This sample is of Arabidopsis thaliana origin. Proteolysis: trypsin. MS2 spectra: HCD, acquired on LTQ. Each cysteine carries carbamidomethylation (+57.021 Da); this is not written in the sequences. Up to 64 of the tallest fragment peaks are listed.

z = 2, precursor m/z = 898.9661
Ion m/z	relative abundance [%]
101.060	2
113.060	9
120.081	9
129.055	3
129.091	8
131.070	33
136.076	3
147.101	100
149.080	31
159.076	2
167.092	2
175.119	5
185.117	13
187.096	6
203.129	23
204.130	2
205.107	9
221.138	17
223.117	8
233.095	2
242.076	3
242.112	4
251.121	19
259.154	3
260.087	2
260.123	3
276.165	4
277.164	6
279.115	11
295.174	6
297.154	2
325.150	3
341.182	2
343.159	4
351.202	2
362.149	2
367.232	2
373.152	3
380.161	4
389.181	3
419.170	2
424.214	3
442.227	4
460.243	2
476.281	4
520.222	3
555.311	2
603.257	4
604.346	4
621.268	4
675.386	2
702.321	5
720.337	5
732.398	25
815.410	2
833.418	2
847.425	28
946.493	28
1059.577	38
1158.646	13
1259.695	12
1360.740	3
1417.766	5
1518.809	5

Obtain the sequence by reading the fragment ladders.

The precursor m/z of 898.9661 at charge 2+ translates to a neutral mass of 1795.918 Da.

Reading the y ions from the C-terminus, with water plus a proton (19.018) as the start:
y1 175.119: +156.101 = R
y2 276.165: +101.046 = T
y4 476.281: +200.116 = possibly L/I + S, or T + V
y5 604.346: +128.065 = Q
y? 732.398: +128.052 = possibly Q, or A + G
y? 847.425: +115.027 = D
y? 946.493: +99.068 = V
y? 1059.577: +113.084 = L/I
y? 1158.646: +99.069 = V
y? 1259.695: +101.049 = T
y? 1360.740: +101.045 = T
y? 1417.766: +57.026 = G
y? 1518.809: +101.043 = T
What remains between the final y ion and the whole peptide (MH+)? 278.12 = possibly F + M

b series, N-terminal residue first, counted from a proton (1.007):
b2 279.115: +278.108 = possibly D + Y, or F + M
b3 380.161: +101.046 = T

That gives <278.108>TGTTVLVD<128.052>Q<200.116>TR; these steps do not settle the rest. Any L could be I.

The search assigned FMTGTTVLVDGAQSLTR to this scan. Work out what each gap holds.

FM weighs 278.109, for the gap of 278.108.
GA weighs 128.059, for the gap of 128.052.
SL weighs 200.116, for the gap of 200.116.
Calculated mass 1795.914 Da; observed 1795.918 Da.

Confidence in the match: almost certain
Peak annotations: 175.119: y1+ | 276.165: y2+ | 476.281: y4+ | 604.346: y5+ | 732.398: y7+ | 847.425: y8+ | 424.214: y8++ | 946.493: y9+ | 1059.577: y10+ | 1158.646: y11+ | 1259.695: y12+ | 1360.740: y13+ | 1417.766: y14+ | 1518.809: y15+ | 279.115: b2+ | 380.161: b3+ | 362.149: b3-H2O+ | 419.170: b4-H2O+ | 520.222: b5-H2O+ | 621.268: b6-H2O+ | 720.337: b7-H2O+ | 833.418: b8-H2O+ | 251.121: a2+ | 159.076: internal-TG | 233.095: internal-MT | 242.112: internal-TGT-H2O | 260.123: internal-TGT | 343.159: internal-VDGA | 120.081: imm. F